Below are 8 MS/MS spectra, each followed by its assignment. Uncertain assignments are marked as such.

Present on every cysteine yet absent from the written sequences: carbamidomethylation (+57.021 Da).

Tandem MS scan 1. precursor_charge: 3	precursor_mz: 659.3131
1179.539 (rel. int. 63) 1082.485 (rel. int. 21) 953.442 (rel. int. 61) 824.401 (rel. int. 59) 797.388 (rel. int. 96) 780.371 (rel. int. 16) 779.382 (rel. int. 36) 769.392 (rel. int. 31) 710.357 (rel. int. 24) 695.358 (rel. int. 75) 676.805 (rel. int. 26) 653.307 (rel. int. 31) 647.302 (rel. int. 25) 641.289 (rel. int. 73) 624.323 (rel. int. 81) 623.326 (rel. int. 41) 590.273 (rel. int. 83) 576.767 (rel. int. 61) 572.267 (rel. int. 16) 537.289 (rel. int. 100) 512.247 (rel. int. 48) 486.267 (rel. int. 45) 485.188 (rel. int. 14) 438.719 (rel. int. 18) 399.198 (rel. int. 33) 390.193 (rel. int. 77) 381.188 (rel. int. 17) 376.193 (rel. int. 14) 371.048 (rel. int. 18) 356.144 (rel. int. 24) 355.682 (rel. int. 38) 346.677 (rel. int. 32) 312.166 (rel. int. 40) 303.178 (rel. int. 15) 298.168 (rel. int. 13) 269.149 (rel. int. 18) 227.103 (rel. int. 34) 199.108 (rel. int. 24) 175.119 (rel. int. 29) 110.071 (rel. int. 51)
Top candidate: RLSEHSSPEEEASPHQR 0.99
Interpreted peaks: immonium H at 110.071, y1 at 175.119, int PE-28 at 199.108, int PE at 227.103, y4^2 at 269.149, y2 at 303.178, b5^2 at 312.166, b6-18^2 at 346.677, b6^2 at 355.682, int PEE at 356.144, b7-18^2 at 390.193, b7^2 at 399.198, b8-18^2 at 438.719, int PEEE at 485.188, b4 at 486.267, b9^2 at 512.247, y4 at 537.289, b10^2 at 576.767, y10^2 at 590.273, b5 at 623.326, y5 at 624.323, b11^2 at 641.289, p-18^3 at 653.307, b12^2 at 676.805, y6 at 695.358, b6 at 710.357, a7 at 769.392, b7-18 at 779.382, b7 at 797.388, y7 at 824.401, y8 at 953.442, y9 at 1082.485, y10 at 1179.539

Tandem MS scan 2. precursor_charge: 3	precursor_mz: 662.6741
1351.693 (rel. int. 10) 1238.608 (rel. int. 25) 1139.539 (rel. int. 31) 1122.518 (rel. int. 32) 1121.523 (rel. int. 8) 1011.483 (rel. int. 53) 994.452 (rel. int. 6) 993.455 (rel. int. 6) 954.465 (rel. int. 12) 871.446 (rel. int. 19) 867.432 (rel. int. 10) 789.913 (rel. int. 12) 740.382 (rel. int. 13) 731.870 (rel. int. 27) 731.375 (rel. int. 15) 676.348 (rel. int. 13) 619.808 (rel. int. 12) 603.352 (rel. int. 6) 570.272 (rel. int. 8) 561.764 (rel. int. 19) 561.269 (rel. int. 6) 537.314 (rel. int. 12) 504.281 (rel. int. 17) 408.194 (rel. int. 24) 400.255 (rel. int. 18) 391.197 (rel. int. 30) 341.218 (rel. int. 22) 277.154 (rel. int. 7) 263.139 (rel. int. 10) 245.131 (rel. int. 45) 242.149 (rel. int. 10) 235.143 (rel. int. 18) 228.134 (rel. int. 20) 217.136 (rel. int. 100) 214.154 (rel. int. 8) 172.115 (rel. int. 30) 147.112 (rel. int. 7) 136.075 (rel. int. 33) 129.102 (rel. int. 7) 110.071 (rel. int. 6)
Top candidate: MLYVQLVQGSSNEHGPVK 0.99
Interpreted peaks: immonium H at 110.071, y1-18 at 129.102, immonium Y at 136.075, y1 at 147.112, int QL-28 at 214.154, a2 at 217.136, int VQ at 228.134, int YV-28 at 235.143, int QL at 242.149, b2 at 245.131, int YV at 263.139, int LY at 277.154, int VQL at 341.218, int YVQ at 391.197, y4 at 400.255, b3 at 408.194, int LYVQ at 504.281, y5 at 537.314, y11-18^2 at 561.269, y11-17^2 at 561.764, y11^2 at 570.272, y12^2 at 619.808, y13^2 at 676.348, b6-17 at 731.375, y14-17^2 at 731.870, y14^2 at 740.382, y15^2 at 789.913, y8 at 867.432, y16^2 at 871.446, y9 at 954.465, y10-17 at 994.452, y10 at 1011.483, y11-18 at 1121.523, y11-17 at 1122.518, y11 at 1139.539, y12 at 1238.608, y13 at 1351.693

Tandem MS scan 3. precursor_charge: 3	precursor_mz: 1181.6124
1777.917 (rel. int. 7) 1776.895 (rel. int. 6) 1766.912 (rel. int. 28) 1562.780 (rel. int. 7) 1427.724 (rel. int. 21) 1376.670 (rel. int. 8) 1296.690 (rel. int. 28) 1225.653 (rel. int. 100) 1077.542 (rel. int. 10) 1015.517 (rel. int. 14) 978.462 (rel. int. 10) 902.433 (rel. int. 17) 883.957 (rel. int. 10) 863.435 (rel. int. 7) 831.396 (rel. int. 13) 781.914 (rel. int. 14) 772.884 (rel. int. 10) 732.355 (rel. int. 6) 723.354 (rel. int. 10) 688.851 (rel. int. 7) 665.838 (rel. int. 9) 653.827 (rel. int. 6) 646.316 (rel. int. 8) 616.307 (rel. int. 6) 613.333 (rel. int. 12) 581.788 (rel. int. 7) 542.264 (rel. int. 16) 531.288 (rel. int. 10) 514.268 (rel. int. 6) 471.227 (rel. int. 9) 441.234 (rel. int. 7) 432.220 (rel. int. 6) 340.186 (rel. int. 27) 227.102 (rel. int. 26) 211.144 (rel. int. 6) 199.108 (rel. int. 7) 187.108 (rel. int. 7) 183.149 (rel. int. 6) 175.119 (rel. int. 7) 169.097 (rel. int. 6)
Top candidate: N[Deamidated]VPAGPAGGQQVDLASVLTPEIMAPILANADVQER 0.50; alternatively NVPAGPAGGQQ[Deamidated]VDLASVLTPEIMAPILANADVQER 0.20; alternatively NVPAGPAGGQ[Deamidated]QVDLASVLTPEIMAPILANADVQER 0.20
The site of the modification is ambiguous.
Interpreted peaks, taking the likeliest candidate: int PA at 169.097, y1 at 175.119, int PI-28 at 183.149, a2 at 187.108, int TP at 199.108, int PI at 211.144, int PE at 227.102, int PEI at 340.186, y3 at 432.220, int LTPE at 441.234, int PEIM at 471.227, y4 at 531.288, int PEIMA at 542.264, y11^2 at 613.333, y5 at 646.316, y7 at 831.396, y16^2 at 883.957, y8 at 902.433, b11 at 978.462, y9 at 1015.517, b12 at 1077.542, y11 at 1225.653, y12 at 1296.690, b15 at 1376.670, y13 at 1427.724, b17 at 1562.780, y16 at 1766.912

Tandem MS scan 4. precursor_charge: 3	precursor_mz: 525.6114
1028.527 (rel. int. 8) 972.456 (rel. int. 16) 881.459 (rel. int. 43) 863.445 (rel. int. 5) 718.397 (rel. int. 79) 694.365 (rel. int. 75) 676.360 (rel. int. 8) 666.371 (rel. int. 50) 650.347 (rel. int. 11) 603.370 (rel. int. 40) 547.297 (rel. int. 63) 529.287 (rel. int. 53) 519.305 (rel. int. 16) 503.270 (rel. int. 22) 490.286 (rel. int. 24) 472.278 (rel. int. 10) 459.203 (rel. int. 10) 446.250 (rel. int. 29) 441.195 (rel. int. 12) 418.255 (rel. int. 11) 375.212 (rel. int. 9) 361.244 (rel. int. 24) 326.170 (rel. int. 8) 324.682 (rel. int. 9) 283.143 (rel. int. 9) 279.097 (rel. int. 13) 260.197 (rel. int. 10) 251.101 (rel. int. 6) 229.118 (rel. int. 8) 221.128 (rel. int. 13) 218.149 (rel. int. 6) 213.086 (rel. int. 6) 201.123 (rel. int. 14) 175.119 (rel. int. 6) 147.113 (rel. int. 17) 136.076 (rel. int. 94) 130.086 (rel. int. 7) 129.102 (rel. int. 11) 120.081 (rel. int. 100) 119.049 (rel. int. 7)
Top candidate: RFAATFYDIETLK 0.99
Interpreted peaks: immonium F at 120.081, y1-18 at 129.102, y1-17 at 130.086, immonium Y at 136.076, y1 at 147.113, int DI-28 at 201.123, int DI at 229.118, int YD-28 at 251.101, y2 at 260.197, int YD at 279.097, y3 at 361.244, b3 at 375.212, a4 at 418.255, b4 at 446.250, y4-18 at 472.278, y4 at 490.286, a5 at 519.305, b5-18 at 529.287, b5 at 547.297, y5 at 603.370, a6 at 666.371, b6-18 at 676.360, b6 at 694.365, y6 at 718.397, y7-18 at 863.445, y7 at 881.459, b8 at 972.456, y8 at 1028.527

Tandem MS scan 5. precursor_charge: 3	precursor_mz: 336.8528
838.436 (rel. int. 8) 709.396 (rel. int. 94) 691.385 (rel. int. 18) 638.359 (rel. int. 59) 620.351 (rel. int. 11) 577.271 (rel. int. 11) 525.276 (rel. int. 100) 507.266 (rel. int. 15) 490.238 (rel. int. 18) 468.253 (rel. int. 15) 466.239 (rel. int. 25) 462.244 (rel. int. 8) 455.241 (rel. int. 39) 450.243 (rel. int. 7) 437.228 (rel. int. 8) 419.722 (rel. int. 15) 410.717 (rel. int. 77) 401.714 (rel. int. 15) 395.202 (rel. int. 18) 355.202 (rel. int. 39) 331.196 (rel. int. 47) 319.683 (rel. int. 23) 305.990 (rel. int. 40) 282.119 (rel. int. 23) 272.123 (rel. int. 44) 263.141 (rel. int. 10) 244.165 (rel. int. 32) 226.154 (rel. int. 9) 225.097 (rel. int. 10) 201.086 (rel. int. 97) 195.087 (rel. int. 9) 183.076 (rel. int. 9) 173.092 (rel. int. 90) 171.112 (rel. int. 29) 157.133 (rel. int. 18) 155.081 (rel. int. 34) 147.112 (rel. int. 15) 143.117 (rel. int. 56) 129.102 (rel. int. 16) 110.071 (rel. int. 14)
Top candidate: VAEALGHSPK 0.99
Interpreted peaks: immonium H at 110.071, y1-18 at 129.102, a2 at 143.117, y1 at 147.112, b2 at 171.112, int AE-28 at 173.092, int AE-18 at 183.076, int GH at 195.087, int AE at 201.086, int HS at 225.097, y2-18 at 226.154, y2 at 244.165, y5^2 at 263.141, int AEA at 272.123, int GHS at 282.119, y6^2 at 319.683, y3 at 331.196, y7^2 at 355.202, int LGHS at 395.202, y8-18^2 at 410.717, y8^2 at 419.722, y4-18 at 450.243, y9^2 at 455.241, y4 at 468.253, y5-18 at 507.266, y5 at 525.276, y6-18 at 620.351, y6 at 638.359, y7-18 at 691.385, y7 at 709.396, y8 at 838.436

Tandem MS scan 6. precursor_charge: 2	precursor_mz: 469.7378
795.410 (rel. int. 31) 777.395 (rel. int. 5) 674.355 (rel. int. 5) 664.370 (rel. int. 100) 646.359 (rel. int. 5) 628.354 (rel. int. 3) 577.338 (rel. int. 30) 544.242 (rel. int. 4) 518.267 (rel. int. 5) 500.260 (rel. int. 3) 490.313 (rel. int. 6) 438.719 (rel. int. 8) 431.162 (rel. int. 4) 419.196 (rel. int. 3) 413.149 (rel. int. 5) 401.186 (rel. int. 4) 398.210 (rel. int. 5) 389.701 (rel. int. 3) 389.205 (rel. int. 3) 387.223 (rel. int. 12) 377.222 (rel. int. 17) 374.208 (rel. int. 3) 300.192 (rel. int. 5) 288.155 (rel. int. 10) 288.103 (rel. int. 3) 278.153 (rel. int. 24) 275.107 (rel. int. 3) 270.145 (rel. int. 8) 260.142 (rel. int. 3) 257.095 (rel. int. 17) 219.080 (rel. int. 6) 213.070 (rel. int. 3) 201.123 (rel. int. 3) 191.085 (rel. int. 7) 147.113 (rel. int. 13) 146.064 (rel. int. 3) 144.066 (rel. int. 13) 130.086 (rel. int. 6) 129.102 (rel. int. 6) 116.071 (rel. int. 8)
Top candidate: [Acetyl]-TMSSIVMK 0.99
Interpreted peaks: a1 at 116.071, y1-18 at 129.102, y1-17 at 130.086, b1 at 144.066, y1 at 147.113, int MS-28 at 191.085, int SI at 201.123, int MS at 219.080, b2-18 at 257.095, y2-18 at 260.142, int SSI-18 at 270.145, b2 at 275.107, y2 at 278.153, int SSI at 288.155, int SIV at 300.192, y3 at 377.222, int SSIV at 387.223, y7-18^2 at 389.205, y7^2 at 398.210, int MSSI at 419.196, b4-18 at 431.162, b5-18 at 544.242, y5 at 577.338, y6-18 at 646.359, y6 at 664.370, y7-18 at 777.395, y7 at 795.410

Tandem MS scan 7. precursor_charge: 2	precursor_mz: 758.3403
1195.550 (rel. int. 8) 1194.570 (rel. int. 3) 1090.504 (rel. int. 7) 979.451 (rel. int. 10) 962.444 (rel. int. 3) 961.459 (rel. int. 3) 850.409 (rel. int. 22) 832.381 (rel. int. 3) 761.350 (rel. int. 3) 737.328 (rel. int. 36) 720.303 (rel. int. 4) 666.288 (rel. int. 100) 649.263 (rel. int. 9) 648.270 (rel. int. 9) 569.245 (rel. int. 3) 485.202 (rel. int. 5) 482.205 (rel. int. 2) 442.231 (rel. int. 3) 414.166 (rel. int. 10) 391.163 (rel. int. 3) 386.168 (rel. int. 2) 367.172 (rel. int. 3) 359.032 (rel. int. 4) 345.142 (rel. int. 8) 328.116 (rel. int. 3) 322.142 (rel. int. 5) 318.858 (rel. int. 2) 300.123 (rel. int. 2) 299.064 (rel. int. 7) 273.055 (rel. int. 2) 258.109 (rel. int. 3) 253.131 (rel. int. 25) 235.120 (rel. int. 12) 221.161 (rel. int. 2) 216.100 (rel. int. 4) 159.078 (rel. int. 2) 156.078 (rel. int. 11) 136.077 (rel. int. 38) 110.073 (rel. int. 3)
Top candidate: TGYSQELAPSDNPH 0.99
Interpreted peaks: immonium H at 110.073, immonium Y at 136.077, y1 at 156.078, b2 at 159.078, int SQ at 216.100, y2-18 at 235.120, y2 at 253.131, int QE at 258.109, int PSD at 300.123, b3 at 322.142, int SQE at 345.142, y3 at 367.172, b4-18 at 391.163, int PSDN at 414.166, int QELA at 442.231, y4 at 482.205, y5 at 569.245, b6-18 at 648.270, y6-17 at 649.263, y6 at 666.288, y7-17 at 720.303, y7 at 737.328, b7-18 at 761.350, b8-18 at 832.381, b8 at 850.409, y9-18 at 961.459, y9-17 at 962.444, y9 at 979.451, y10-17 at 1090.504

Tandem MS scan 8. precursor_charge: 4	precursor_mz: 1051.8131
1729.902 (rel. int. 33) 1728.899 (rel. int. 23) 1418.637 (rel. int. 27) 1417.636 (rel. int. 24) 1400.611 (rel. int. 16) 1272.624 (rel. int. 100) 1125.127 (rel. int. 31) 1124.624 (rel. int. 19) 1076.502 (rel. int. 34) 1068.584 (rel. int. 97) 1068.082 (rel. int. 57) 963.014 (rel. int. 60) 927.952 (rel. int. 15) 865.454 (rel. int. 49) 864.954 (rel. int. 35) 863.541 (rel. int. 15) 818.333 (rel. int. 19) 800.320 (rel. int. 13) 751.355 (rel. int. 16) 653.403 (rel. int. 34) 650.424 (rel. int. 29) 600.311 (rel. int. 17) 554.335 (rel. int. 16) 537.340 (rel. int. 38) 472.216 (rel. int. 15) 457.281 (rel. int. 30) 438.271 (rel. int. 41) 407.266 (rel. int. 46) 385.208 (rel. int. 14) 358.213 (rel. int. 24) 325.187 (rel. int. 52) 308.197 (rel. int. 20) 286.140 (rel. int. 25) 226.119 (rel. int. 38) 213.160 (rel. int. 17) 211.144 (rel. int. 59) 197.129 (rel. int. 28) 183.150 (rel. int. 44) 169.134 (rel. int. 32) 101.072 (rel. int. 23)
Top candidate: MKSKGSQTEEWKPQVIVLPIPVPIFVPVPMHLYCQK 0.60
Interpreted peaks: immonium Q at 101.072, int PIP at 308.197, int PQV at 325.187, int PIF at 358.213, int PIPV at 407.266, int PQVI at 438.271, int VPIF at 457.281, int PQVIV at 537.340, int PVPIF at 554.335, int PQVIVL at 650.424, int PVPIFV at 653.403, y14^2 at 864.954, y14^2 isotope at 865.454, y16^2 at 963.014, y18^2 at 1068.082, y18^2 isotope at 1068.584, y8 at 1076.502, y19^2 at 1124.624, y19^2 isotope at 1125.127, y10 at 1272.624, y14 at 1728.899, y14 isotope at 1729.902

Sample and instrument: Species of origin: Homo sapiens. These are HCD spectra.